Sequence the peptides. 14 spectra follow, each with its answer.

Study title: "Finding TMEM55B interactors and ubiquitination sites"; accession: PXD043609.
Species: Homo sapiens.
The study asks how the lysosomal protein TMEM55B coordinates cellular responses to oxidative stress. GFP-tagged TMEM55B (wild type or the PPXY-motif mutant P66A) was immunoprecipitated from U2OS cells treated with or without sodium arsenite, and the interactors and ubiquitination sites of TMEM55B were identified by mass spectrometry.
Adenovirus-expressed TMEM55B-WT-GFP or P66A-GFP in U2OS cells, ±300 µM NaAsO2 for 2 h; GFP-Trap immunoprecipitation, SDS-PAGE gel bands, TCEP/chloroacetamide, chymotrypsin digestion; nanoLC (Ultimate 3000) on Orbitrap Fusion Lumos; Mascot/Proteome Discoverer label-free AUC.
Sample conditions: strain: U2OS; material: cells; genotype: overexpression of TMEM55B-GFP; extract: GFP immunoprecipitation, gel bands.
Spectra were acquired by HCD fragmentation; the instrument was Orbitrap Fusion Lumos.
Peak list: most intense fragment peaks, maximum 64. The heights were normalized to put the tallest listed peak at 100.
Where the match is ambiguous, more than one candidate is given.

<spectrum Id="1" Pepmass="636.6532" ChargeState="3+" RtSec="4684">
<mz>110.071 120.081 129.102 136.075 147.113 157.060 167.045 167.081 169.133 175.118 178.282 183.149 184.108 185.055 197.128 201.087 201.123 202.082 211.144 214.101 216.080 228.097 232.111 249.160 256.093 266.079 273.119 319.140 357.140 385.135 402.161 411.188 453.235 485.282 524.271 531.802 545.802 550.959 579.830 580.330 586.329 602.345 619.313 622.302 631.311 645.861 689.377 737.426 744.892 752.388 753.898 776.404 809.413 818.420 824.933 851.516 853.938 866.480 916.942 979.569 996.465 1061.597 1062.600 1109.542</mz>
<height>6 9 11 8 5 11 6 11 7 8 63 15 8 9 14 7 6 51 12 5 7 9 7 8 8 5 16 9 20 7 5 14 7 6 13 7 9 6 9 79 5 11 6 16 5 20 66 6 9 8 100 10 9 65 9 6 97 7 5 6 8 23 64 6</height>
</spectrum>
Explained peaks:
753.898 → y12(2+)
853.938 → y14(2+)
689.377 → y11(2+)
818.420 → y13(2+)
202.082 → b2
645.861 → y10(2+)
273.119 → b3
602.345 → y9(2+)
809.413 → y13-H2O(2+)
744.892 → y12-H2O(2+)
545.802 → y8(2+)
120.081 → immonium F
185.055 → b2-NH3
256.093 → b3-NH3
175.118 → y1
385.135 → b4-NH3
201.087 → internal-AE
485.282 → internal-SLQR
201.123 → internal-SL
402.161 → b4
Match: SNAEESSLQRLEELFR (prob. 99%)
Molecular formula: C80H130N24O30
Error: -0.4 ppm
Matched intensity: 48%
Species: Homo sapiens
Order taken from the database: S1-N2, Q9-F15

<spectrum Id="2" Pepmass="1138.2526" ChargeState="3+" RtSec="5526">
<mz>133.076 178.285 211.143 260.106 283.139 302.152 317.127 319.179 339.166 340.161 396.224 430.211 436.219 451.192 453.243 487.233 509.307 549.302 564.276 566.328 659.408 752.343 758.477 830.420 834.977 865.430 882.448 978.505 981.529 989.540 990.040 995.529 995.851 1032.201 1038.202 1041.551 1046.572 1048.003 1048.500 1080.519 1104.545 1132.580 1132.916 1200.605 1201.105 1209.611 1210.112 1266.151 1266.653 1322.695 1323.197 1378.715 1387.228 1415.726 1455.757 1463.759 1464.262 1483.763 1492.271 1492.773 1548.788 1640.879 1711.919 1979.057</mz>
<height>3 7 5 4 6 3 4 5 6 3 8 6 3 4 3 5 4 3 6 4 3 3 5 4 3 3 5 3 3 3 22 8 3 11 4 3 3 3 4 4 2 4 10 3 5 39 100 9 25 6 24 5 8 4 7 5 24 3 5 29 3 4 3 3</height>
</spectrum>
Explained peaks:
1210.112 → y21(2+) isotope
1209.611 → y21(2+)
1266.653 → y22(2+) isotope
1132.916 → precursor-NH3(3+) isotope
1266.151 → y22(2+)
396.224 → internal-PGQL
995.529 → b10
1322.695 → y23(2+)
283.139 → internal-QGP
430.211 → b4
1463.759 → y26(2+)
1492.271 → y27(2+)
1201.105 → y21-NH3(2+)
882.448 → b9
758.477 → y7
487.233 → b5
1132.580 → precursor-NH3(3+)
509.307 → internal-PGQLI
1048.500 → y18(2+) isotope
317.127 → internal-GMQ
340.161 → internal-QGPG
752.343 → b8-NH3
1483.763 → y27-NH3(2+)
302.152 → b3
865.430 → b9-NH3
659.408 → y6
1048.003 → y18(2+)
1200.605 → y21-H2O(2+)
978.505 → b10-NH3
1104.545 → y19(2+)
Match: LGMQGPGQLIPLIEETTSTEC[+57.0215]RQDVATNLLK (prob. 90%)
Molecular formula: C145H246N40O50S2
Error: -0.5 ppm
Matched intensity: 56%
Order taken from the database: L1-M3, P6-Q8, P11-L12, E14-D24, A26-K31

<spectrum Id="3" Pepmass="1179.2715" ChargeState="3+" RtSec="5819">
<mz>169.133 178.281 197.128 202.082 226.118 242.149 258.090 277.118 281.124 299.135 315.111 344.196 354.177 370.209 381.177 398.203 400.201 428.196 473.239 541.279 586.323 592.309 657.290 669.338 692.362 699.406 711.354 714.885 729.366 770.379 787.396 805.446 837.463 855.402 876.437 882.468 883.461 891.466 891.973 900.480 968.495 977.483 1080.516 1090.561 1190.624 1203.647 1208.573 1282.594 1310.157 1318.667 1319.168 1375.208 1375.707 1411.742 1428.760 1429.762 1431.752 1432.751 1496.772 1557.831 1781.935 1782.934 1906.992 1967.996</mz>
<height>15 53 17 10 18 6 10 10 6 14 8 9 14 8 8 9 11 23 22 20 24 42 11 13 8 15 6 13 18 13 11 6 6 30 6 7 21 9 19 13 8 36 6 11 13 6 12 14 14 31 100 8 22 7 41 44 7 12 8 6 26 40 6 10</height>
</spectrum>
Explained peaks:
1429.762 → y12 isotope
592.309 → y5
1428.760 → y12
1782.934 → y16 isotope
977.483 → y8
1318.667 → y24(2+)
1781.935 → y16
586.323 → internal-PVFEL
428.196 → internal-LPC[+57.0215]G
473.239 → internal-PVFE
1375.707 → y25(2+) isotope
883.461 → b8-NH3
541.279 → internal-PC[+57.0215]GII
891.973 → y16(2+) isotope
729.366 → y6
226.118 → internal-PGA
699.406 → internal-PVFELL
1310.157 → y24-NH3(2+)
354.177 → internal-QPQ
299.135 → b3
900.480 → b8
714.885 → y12(2+)
669.338 → internal-PC[+57.0215]GIIQ
657.290 → b6-NH3
1090.561 → y9
787.396 → b7
202.082 → b2
1967.996 → y18
891.466 → y16(2+)
344.196 → internal-PVF
398.203 → b4
315.111 → internal-PC[+57.0215]G
370.209 → a4
381.177 → b4-NH3
1375.208 → y25(2+)
1411.742 → y12-NH3
882.468 → b8-H2O
1431.752 → y26(2+)
1203.647 → y10
876.437 → y7
711.354 → y6-H2O
281.124 → b3-H2O
Match: NSPVFELLPC[+57.0215]GIIQGEPGAQPQLITFHPSFNK (prob. 90%)
Molecular formula: C162H247N41O46S
Error: -1.2 ppm
Matched intensity: 65%
Species: Homo sapiens
Order taken from the database: N1-S2, F5-E6, P9-Q14, G15-E16, P17-Q20, P21-Q22, P28-K32

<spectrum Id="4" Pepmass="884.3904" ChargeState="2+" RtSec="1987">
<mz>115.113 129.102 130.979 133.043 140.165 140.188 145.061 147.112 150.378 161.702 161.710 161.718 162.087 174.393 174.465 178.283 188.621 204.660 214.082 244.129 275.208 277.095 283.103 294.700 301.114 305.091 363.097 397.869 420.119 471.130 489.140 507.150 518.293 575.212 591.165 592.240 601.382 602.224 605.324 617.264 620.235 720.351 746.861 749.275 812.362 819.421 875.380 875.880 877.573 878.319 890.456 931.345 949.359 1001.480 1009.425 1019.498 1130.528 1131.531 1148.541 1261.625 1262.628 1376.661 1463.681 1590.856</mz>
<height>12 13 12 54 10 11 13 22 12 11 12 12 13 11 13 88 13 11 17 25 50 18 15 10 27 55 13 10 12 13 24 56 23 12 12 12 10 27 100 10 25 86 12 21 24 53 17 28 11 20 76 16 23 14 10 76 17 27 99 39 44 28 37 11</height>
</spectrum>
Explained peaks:
605.324 → y6
1148.541 → y11
720.351 → y7
1019.498 → y10
890.456 → y9
507.150 → b5
305.091 → b3
133.043 → immonium C(cam)
819.421 → y8
275.208 → y2
1262.628 → y12 isotope
1261.625 → y12
1463.681 → y14
1376.661 → y13
875.880 → precursor-NH3(2+)
602.224 → b6-H2O
620.235 → b6
244.129 → internal-DK
812.362 → y15(2+)
489.140 → b5-H2O
949.359 → b9
518.293 → y5
147.112 → y1
749.275 → b7
878.319 → b8
277.095 → a3
1130.528 → y11-H2O
875.380 → precursor-H2O(2+)
931.345 → b9-H2O
1001.480 → y10-H2O
145.061 → b2
363.097 → internal-C[+57.0215]SD
129.102 → y1-H2O
420.119 → internal-GC[+57.0215]SD
592.240 → a6
Match: SGC[+57.0215]SDLEEAVDSGADKK (prob. 99%)
Molecular formula: C69H114N20O32S
Error: +1.9 ppm
Matched intensity: 74%
Species: Homo sapiens
Order taken from the database: S1-G2, G13-D15

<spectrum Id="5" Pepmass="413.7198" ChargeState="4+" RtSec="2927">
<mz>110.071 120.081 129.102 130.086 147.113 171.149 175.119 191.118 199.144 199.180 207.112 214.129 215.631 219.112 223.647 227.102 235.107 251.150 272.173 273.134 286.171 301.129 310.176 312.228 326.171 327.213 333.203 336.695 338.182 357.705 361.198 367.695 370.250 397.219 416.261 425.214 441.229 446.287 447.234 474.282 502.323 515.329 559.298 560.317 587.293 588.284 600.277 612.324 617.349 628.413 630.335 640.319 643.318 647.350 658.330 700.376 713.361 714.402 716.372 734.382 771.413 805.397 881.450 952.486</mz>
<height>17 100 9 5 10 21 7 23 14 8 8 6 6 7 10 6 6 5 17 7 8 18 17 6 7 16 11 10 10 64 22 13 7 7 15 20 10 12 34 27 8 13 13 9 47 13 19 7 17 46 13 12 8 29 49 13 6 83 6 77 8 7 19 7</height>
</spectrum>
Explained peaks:
120.081 → immonium F
734.382 → y6
447.234 → y3
647.350 → y5
474.282 → b4
361.198 → internal-GRF
425.214 → internal-SSIH
881.450 → y7
110.071 → immonium H
310.176 → y2
327.213 → b3
700.376 → b6
367.695 → y6(2+)
446.287 → a4
338.182 → internal-SIH
441.229 → y7(2+)
147.113 → y1
129.102 → y1-H2O
560.317 → y4
286.171 → b5(2+)
771.413 → b7
952.486 → y8
716.372 → y6-H2O
130.086 → y1-NH3
Match: LGRFPEAFSSIHYK (prob. 99%)
Molecular formula: C78H114N20O20
Error: -1.0 ppm
Matched intensity: 43%
Species: Homo sapiens
Order taken from the database: L1-R3

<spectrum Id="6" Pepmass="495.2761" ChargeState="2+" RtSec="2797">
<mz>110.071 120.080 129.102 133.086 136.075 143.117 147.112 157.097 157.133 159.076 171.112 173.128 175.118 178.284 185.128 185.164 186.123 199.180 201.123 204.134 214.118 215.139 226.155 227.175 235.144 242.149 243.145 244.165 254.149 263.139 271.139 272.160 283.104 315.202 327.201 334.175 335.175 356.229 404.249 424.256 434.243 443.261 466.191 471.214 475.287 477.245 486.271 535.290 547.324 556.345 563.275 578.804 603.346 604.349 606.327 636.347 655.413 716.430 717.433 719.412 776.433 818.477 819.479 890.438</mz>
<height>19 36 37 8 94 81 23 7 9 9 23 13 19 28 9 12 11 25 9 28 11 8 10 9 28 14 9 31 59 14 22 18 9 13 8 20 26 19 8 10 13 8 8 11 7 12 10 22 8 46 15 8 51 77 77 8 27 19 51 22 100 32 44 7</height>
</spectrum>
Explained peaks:
776.433 → y8
606.327 → y6
254.149 → internal-ATV-H2O
129.102 → y1-H2O
204.134 → y2
335.175 → y3
147.112 → y1
535.290 → y5
271.139 → b4
719.412 → y7
272.160 → internal-ATV
242.149 → internal-GIA
434.243 → y4
214.118 → b3
186.123 → a3
486.271 → precursor-H2O(2+)
243.145 → a4
327.201 → internal-GVGI
Match: GGVGIATVMGK (prob. 99%)
Molecular formula: C42H76N12O13S
Error: +0.1 ppm
Matched intensity: 33%
Species: Homo sapiens
Order taken from the database: G1-V3

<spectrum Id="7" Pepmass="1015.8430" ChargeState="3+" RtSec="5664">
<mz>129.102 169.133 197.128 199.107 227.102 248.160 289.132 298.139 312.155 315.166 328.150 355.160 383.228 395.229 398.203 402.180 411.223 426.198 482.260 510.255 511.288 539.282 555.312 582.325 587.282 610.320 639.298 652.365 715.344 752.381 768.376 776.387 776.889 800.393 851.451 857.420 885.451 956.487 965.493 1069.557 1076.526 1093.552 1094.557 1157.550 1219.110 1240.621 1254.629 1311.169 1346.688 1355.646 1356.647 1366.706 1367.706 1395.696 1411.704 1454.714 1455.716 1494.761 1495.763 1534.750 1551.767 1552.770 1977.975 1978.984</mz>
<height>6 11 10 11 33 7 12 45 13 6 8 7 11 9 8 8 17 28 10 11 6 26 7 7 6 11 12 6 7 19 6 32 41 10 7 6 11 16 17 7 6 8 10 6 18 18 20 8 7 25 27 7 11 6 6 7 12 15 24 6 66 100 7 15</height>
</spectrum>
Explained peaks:
1552.770 → y13 isotope
1551.767 → y13
298.139 → internal-APE
776.889 → y13(2+) isotope
776.387 → y13(2+)
426.198 → b5
1356.647 → y11 isotope
539.282 → b6
1355.646 → y11
1495.763 → b15 isotope
752.381 → y6
1240.621 → y10
965.493 → y8
411.223 → internal-PEAI
1494.761 → b15
1978.984 → y17 isotope
312.155 → internal-PVD
639.298 → y5
1455.716 → y12 isotope
510.255 → y4
1367.706 → a14
610.320 → b7
482.260 → internal-PEAIA
1094.557 → y9 isotope
395.229 → y3
402.180 → internal-AGLC[+57.0215]
1093.552 → y9
398.203 → a5
328.150 → internal-PET
355.160 → b4
1454.714 → y12
851.451 → y7
248.160 → y2
582.325 → a7
1977.975 → y17
511.288 → a6
129.102 → y1-H2O
1534.750 → y13-NH3
1076.526 → y9-NH3
1395.696 → b14
587.282 → internal-PVDFQ
Match: GAPEAIAGLC[+57.0215]KPETVPVDFQNVLEDFTK (prob. 99%)
Molecular formula: C136H213N33O44S
Error: -3.1 ppm
Matched intensity: 75%
Species: Homo sapiens
Order taken from the database: G1-E4, G8-K11, P12-T14, T27-K28

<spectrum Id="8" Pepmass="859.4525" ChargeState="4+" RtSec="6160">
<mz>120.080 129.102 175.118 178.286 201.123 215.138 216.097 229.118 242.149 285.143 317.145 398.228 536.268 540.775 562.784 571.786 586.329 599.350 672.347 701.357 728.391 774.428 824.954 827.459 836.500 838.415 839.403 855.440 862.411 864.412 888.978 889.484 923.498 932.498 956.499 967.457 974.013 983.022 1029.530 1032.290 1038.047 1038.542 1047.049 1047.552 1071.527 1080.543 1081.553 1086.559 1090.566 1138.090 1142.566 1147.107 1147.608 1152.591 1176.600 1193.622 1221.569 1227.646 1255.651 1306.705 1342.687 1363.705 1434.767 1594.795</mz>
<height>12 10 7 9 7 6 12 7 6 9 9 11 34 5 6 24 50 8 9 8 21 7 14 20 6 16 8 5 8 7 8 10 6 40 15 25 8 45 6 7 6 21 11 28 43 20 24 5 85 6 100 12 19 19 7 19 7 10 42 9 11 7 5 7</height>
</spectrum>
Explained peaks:
1142.566 → b10
1090.566 → y19(2+)
586.329 → y5
983.022 → y17(2+)
1071.527 → b9
1255.651 → b11
932.498 → y16(2+)
536.268 → b9(2+)
967.457 → y8
571.786 → b10(2+)
1081.553 → y19-H2O(2+)
728.391 → b6
1038.542 → y18-NH3(2+)
827.459 → b7
1080.543 → y9
1147.608 → y20(2+) isotope
1193.622 → y10
838.415 → y7
956.499 → b8
824.954 → y14(2+)
216.097 → internal-SQ
1147.107 → y20(2+)
1047.049 → y18(2+)
1342.687 → b12
889.484 → y15(2+) isotope
1227.646 → a11
317.145 → internal-SQT
1306.705 → y11
701.357 → y6
599.350 → b5
974.013 → y17-H2O(2+)
888.978 → y15(2+)
229.118 → internal-VE
774.428 → y13(2+)
1176.600 → y10-NH3
175.118 → y1
201.123 → internal-IS
215.138 → b2
1038.047 → y18-H2O(2+)
562.784 → b10-H2O(2+)
242.149 → internal-LQ
923.498 → y16-H2O(2+)
540.775 → y9(2+)
1434.767 → y12
Match: TLRVEEVEDAISQTSQTLQLLIEHDPVSQR (prob. 99%)
Molecular formula: C146H244N42O53
Error: +3.5 ppm
Matched intensity: 82%
Species: Homo sapiens
Order taken from the database: T1-L2, R3-E5, P26-Q29

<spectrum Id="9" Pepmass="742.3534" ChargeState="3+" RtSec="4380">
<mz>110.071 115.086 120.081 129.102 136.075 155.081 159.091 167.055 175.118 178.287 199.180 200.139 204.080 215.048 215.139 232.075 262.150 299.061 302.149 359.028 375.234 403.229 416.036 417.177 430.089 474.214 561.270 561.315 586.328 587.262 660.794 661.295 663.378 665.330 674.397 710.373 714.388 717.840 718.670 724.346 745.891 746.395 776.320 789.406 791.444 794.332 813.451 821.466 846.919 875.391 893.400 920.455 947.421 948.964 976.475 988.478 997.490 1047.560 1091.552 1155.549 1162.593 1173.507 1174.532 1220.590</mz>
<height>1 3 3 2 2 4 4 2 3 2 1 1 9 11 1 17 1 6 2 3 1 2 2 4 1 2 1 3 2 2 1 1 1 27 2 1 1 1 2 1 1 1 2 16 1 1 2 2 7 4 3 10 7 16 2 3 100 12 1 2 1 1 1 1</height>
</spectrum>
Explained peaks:
997.490 → y17(2+)
665.330 → y17(3+)
232.075 → b2
948.964 → y16(2+)
789.406 → y13(2+)
1047.560 → y8
920.455 → y15(2+)
204.080 → a2
846.919 → y14(2+)
155.081 → internal-PG
159.091 → immonium W
417.177 → internal-PGFD
120.081 → immonium F
175.118 → y1
561.315 → y4
988.478 → y17-H2O(2+)
718.670 → y18(3+)
674.397 → y5
821.466 → y6
302.149 → internal-PGF
1162.593 → y9
746.395 → y12(2+) isotope
745.891 → y12(2+)
710.373 → y11(2+)
262.150 → y2
375.234 → y3
Match: AC[+57.0215]PGFDSATRDPEFLWLSR (prob. 99%)
Molecular formula: C99H145N27O30S
Error: +0.6 ppm
Matched intensity: 75%
Species: Homo sapiens
Order taken from the database: T9-R10, P12-E13

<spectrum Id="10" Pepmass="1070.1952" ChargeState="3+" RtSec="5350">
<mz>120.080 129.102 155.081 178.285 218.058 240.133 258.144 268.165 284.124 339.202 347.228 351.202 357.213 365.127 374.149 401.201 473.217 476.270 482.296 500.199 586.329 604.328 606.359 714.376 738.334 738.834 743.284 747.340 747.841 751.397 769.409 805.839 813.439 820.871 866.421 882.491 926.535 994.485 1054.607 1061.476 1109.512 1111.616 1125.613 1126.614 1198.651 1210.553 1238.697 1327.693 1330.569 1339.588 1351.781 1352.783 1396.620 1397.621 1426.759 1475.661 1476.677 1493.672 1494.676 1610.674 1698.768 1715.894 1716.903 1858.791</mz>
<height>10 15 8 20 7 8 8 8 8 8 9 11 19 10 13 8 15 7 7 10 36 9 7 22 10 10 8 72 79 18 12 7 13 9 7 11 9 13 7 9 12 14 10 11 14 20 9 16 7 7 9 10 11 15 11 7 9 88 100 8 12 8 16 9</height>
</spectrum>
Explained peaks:
1494.676 → y13 isotope
1493.672 → y13
747.841 → y13(2+) isotope
747.340 → y13(2+)
1210.553 → y10
357.213 → b3
751.397 → y6
1716.903 → b16 isotope
1397.621 → y12 isotope
129.102 → y1-H2O
994.485 → y8
1109.512 → y9
1126.614 → b11 isotope
1396.620 → y12
738.834 → y13-H2O(2+) isotope
120.080 → immonium F
365.127 → internal-C[+57.0215]GF
500.199 → internal-PGETD
1125.613 → b11
1352.783 → b13 isotope
738.334 → y13-H2O(2+)
347.228 → y3
1351.781 → b13
1238.697 → b12
1476.677 → y13-H2O isotope
604.328 → y5
820.871 → y14(2+)
268.165 → internal-PGI
1715.894 → b16
284.124 → internal-PGE
240.133 → b2-H2O
155.081 → internal-PG
339.202 → b3-H2O
401.201 → internal-IATD
258.144 → b2
1475.661 → y13-H2O
866.421 → y7
606.359 → b6-H2O
218.058 → internal-C[+57.0215]G
476.270 → y4
482.296 → internal-PGITI
1339.588 → y11
Match: EKVPGITIATDIIC[+57.0215]GFPGETDQDFQETVK (prob. 99%)
Molecular formula: C141H222N34O49S
Error: -0.2 ppm
Matched intensity: 72%
Species: Homo sapiens
Order taken from the database: E1-K2, P4-D11, C14-G15, T27-K29

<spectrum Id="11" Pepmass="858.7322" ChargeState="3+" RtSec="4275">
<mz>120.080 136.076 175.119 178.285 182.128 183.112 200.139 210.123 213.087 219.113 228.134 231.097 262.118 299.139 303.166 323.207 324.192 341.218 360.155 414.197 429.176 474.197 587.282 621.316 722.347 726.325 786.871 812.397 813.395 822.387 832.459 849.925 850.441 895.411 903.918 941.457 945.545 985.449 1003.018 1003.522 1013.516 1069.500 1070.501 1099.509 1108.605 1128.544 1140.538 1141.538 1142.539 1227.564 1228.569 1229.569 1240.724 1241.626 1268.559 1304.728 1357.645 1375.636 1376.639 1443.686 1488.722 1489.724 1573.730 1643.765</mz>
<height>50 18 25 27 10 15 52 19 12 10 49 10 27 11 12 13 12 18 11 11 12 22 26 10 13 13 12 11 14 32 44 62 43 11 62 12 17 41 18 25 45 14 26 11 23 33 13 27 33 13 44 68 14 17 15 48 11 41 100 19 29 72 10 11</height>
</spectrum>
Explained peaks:
903.918 → y15(2+)
120.080 → immonium F
1013.516 → y8
985.449 → y16(2+)
1128.544 → y9
822.387 → y14(2+)
587.282 → b5-H2O
175.119 → y1
474.197 → b4-H2O
1443.686 → y12
136.076 → immonium Y
1241.626 → y10
722.347 → y12(2+)
786.871 → y13(2+)
213.087 → b2-H2O
895.411 → y15-NH3(2+)
360.155 → b3-H2O
1643.765 → y14
621.316 → y10(2+)
231.097 → b2
Match: ETFNLYYAESDLDYGTNFQKR (prob. 99%)
Molecular formula: C116H164N28O39
Error: +1.4 ppm
Matched intensity: 29%
Species: Homo sapiens
Order taken from the database: E1-T2, F3-L5, S10-D11, Y14-K20

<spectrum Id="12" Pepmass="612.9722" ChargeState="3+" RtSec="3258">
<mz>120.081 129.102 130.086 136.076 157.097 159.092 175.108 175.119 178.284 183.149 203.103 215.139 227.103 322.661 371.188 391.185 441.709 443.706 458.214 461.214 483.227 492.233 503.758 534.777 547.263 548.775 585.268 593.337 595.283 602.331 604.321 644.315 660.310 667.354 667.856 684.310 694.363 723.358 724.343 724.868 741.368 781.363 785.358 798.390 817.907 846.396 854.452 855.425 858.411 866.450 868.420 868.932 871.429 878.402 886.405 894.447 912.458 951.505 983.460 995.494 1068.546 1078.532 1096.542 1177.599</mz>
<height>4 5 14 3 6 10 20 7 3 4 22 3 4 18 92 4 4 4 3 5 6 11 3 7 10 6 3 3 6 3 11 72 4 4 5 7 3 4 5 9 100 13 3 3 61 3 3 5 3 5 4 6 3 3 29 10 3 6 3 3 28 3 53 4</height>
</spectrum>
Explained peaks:
741.368 → y6
371.188 → y6(2+)
644.315 → y5
817.907 → y13(2+)
1096.542 → b9
886.405 → b7
1068.546 → a9
203.103 → b2
175.108 → a2
322.661 → y5(2+)
492.233 → b8(2+)
159.092 → immonium W
547.263 → y4
724.868 → y12(2+)
175.119 → y1
951.505 → y8
483.227 → b8-H2O(2+)
548.775 → b9(2+)
667.856 → y11(2+) isotope
724.343 → y6-NH3
667.354 → y11(2+)
1177.599 → y10
227.103 → internal-PE
443.706 → b7(2+)
723.358 → y6-H2O
660.310 → b5
858.411 → a7
983.460 → b8
854.452 → y7
1078.532 → b9-H2O
458.214 → internal-WDR
Match: TTWDRPEPLPPGWER (prob. 99%)
Molecular formula: C84H121N23O24
Error: -0.4 ppm
Matched intensity: 79%
Species: Homo sapiens
Order taken from the database: P6-E7, G12-E14

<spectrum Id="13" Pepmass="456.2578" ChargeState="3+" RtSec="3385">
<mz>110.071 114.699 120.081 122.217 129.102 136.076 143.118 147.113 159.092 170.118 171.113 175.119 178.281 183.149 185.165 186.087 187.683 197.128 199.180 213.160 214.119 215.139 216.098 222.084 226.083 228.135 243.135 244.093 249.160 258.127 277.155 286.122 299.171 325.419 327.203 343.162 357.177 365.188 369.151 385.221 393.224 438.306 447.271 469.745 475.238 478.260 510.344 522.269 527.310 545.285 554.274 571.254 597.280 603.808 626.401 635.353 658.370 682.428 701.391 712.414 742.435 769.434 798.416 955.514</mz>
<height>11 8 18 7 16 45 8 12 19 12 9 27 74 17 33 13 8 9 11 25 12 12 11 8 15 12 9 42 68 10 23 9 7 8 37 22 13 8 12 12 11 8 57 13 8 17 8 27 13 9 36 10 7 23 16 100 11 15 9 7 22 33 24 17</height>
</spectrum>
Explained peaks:
769.434 → y7
175.119 → y1
159.092 → immonium W
955.514 → y8
478.260 → y8(2+)
469.745 → y8-NH3(2+)
385.221 → y7(2+)
110.071 → immonium H
171.113 → b2
143.118 → a2
712.414 → y6
299.171 → b3
Match: LGQLWGSHLLSR (prob. 90%)
Molecular formula: C62H99N19O16
Error: -0.1 ppm
Matched intensity: 15%
Species: Homo sapiens
Order taken from the database: L1-G2, S7-S11

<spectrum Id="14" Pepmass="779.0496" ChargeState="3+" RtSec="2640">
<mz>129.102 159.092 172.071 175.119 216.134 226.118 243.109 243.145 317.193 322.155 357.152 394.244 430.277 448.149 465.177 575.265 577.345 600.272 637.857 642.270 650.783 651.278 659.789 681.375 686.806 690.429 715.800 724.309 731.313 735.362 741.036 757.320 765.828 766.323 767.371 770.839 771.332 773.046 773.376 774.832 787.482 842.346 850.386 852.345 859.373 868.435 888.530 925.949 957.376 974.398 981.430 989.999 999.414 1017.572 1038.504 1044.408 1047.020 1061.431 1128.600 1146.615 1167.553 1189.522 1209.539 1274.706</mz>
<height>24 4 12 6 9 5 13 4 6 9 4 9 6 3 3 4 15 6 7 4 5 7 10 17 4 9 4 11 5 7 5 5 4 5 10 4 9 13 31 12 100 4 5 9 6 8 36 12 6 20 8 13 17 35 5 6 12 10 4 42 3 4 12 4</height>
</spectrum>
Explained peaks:
787.482 → y7
1146.615 → y10
888.530 → y8
1017.572 → y9
773.376 → precursor-NH3(3+)
974.398 → b9
681.375 → y12(2+)
577.345 → y5
773.046 → precursor-H2O(3+)
243.109 → b3
989.999 → y17(2+)
925.949 → y16(2+)
774.832 → b14(2+)
172.071 → b2
1047.020 → y18(2+)
724.309 → b13(2+)
659.789 → b12(2+)
1061.431 → b10
394.244 → y7(2+)
216.134 → internal-SK
690.429 → y6
868.435 → y15(2+)
651.278 → b12-NH3(2+)
637.857 → y11(2+)
859.373 → b8
175.119 → y1
957.376 → b9-NH3
317.193 → y3
600.272 → b6
1044.408 → b10-NH3
430.277 → y4
766.323 → b14-NH3(2+)
650.783 → b12-H2O(2+)
741.036 → y20(3+)
731.313 → b7
1038.504 → y18-NH3(2+)
765.828 → b14-H2O(2+)
1189.522 → b11
1128.600 → y10-H2O
1274.706 → y11
715.800 → b13-NH3(2+)
243.145 → internal-NK
842.346 → b8-NH3
357.152 → b4
Match: NGANKDMQDSKEETPLFLAAR (prob. 99%)
Molecular formula: C98H159N29O35S
Error: -0.2 ppm
Matched intensity: 79%
Species: Homo sapiens
Order taken from the database: none